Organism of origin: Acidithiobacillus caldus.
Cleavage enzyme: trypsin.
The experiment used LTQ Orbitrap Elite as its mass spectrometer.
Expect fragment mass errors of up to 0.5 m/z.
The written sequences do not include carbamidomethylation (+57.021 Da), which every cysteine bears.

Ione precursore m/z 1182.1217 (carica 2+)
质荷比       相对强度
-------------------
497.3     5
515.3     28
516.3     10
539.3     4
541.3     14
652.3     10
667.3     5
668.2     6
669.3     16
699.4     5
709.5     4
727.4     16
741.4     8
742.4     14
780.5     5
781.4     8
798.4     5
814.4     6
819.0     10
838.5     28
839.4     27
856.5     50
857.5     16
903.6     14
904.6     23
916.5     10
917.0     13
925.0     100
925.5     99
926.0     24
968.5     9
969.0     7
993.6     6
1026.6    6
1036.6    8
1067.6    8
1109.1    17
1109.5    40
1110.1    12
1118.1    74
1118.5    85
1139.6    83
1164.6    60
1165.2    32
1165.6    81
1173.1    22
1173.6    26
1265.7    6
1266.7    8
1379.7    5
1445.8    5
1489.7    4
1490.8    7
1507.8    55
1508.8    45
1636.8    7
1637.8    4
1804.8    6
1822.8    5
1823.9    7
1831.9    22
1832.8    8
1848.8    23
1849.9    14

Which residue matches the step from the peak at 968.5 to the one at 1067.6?
A gap of 99.1 fits valine (V), residue mass 99.1.

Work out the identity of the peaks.
y5+ at 515.3 | y7+ at 727.4 | y8+ at 798.4 | y10+ at 968.5 | y11+ at 1067.6 | y13+ at 1265.7 | y16+ at 1507.8 | y19+ at 1822.8 | b4+ at 541.3 | b6+ at 741.4 | b7+ at 856.5 | b16+ at 1636.8 | b16++ at 819.0 | b18+ at 1848.8 | b18++ at 925.0 | b22++ at 1109.5 | y5-H2O+ at 497.3 | y7-H2O+ at 709.5 | y8-H2O+ at 780.5 | y8-NH3+ at 781.4 | y16-H2O+ at 1489.7 | y16-NH3+ at 1490.8 | y19-H2O+ at 1804.8 | b5-H2O+ at 652.3 | b18-NH3+ at 1831.9 | b7-H2O+ or y18-H2O++ at 838.5 | parent-H2O++ at 1173.1 | y5+ 13C at 516.3 | b7+ 13C at 857.5 | y16+ 13C at 1508.8 | b16+ 13C at 1637.8 | b18-NH3+ 13C at 1832.8 | b18+ 13C at 1849.9

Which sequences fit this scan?
RIRDEADNGAPTVVAAPDSPLAK
Match confidence: 99%

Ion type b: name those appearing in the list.
b4, b6, b7, b16, b18 and b22.